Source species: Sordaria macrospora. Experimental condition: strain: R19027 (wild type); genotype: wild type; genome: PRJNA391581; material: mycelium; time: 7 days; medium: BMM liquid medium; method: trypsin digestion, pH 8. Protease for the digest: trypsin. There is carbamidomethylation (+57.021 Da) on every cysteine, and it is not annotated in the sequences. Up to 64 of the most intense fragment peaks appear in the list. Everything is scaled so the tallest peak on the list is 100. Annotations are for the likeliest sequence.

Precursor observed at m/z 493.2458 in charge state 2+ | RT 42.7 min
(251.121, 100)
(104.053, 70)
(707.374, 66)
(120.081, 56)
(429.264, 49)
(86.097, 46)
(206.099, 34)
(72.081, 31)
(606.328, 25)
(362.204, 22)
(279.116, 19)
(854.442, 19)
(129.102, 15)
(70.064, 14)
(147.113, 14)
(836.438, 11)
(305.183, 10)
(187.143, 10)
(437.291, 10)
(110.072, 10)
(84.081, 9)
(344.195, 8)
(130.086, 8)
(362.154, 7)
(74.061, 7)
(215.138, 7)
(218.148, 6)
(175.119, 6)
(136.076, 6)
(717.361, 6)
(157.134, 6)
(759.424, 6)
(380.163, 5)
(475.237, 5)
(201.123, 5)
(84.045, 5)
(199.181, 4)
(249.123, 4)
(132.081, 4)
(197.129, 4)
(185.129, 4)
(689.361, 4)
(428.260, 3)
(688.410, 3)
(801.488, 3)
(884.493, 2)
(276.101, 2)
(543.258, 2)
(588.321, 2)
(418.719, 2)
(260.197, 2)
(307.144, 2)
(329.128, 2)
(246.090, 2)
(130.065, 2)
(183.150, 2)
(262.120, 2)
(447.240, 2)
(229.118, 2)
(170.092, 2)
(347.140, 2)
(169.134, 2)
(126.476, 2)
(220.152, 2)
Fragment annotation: 147.113 = y1, 218.148 = y2, 305.183 = y3, 362.204 = y4, 606.328 = y6, 707.374 = y7, 854.442 = y8, 279.116 = b2, 380.163 = b3, 129.102 = y1-H2O, 130.086 = y1-NH3, 201.123 = y2-NH3, 344.195 = y4-H2O, 588.321 = y6-H2O, 689.361 = y7-H2O, 836.438 = y8-H2O, 418.719 = y8-H2O++, 362.154 = b3-H2O, 475.237 = b4-H2O, 251.121 = a2, 187.143 = int(TI-CO), 197.129 = int(TI-H2O), 215.138 = int(TI), 249.123 = int(FT), 276.101 = int(MGS), 347.140 = int(MGSA), 74.061 = imm T, 84.081 = imm K-NH3, 86.097 = imm L/I, 104.053 = imm M, 120.081 = imm F
ID: MFTIMGSAK
Certainty: 99%
Modified residues: none
Calculated mass: 984.4773 Da
Explained intensity: 71%
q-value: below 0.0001
Source protein: K Homology domain-containing protein (SMACR_00067, A0A8S8ZHL5)
Location: 335-343
Measured neutral mass: 984.477 Da